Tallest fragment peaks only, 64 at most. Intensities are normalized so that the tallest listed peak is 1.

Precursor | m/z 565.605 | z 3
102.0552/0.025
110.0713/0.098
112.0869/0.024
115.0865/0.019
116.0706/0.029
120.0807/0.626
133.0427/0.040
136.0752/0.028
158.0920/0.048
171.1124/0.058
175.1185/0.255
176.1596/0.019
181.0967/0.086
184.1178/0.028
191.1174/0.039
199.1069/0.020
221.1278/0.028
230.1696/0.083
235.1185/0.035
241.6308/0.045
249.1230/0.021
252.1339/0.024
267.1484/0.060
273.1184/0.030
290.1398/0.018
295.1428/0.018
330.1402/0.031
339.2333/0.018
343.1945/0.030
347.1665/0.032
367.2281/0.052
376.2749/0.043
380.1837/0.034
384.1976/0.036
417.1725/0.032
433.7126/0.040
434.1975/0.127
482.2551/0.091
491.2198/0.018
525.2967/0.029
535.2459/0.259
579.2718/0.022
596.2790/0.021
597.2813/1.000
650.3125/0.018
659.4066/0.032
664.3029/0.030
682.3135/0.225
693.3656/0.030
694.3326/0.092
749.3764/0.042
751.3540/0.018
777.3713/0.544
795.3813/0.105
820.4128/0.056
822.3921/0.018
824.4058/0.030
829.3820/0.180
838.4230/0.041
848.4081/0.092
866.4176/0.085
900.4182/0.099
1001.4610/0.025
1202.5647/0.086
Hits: {"[TMT6plex]-HDDPTAFFTSGDR": "99%"}
Molecular formula: C71[13C]4H108N19[15N]O25
Monoisotopic mass: 1693.7899 Da
Explained intensity: 86%
Taxon: Nematostella vectensis
Observed mass: 1693.793 Da
Stretches of unproven order: G11-D12
Peak assignments: b3 at 597.2813; immonium F at 120.0807; b5-H2O at 777.3713; y5 at 535.2459; y1 at 175.1185; y6 at 682.3135; y7 at 829.3820; y4 at 434.1975; b5 at 795.3813; y8 at 900.4182; immonium H at 110.0713; b6-H2O at 848.4081; b4 at 694.3326; b2 at 482.2551; internal-PT-H2O at 181.0967; b6 at 866.4176; intact tag at 230.1696; internal-FF-CO at 267.1484; internal-PT-CO at 171.1124; b1 at 367.2281; y1-NH3 at 158.0920; b2^2+ at 241.6308; a6 at 838.4230; b6^2+ at 433.7126; y3 at 347.1665; y4-NH3 at 417.1725; y3-NH3 at 330.1402; y2-NH3 at 273.1184; y6-H2O at 664.3029; b1^2+ at 184.1178; internal-FT-CO at 221.1278; y9 at 1001.4610; immonium R-NH3 at 112.0869; b3-H2O at 579.2718; internal-FT at 249.1230; internal-PT at 199.1069; a1 at 339.2333; b3-H2O^2+ at 290.1398; internal-FF at 295.1428

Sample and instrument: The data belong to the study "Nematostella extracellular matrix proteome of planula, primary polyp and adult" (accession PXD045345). The sample was prepared from Nematostella vectensis. Recorded for this sample: material: decellularized mesoglea (extracellular matrix). The sample was digested using trypsin. MS/MS acquired on Q Exactive.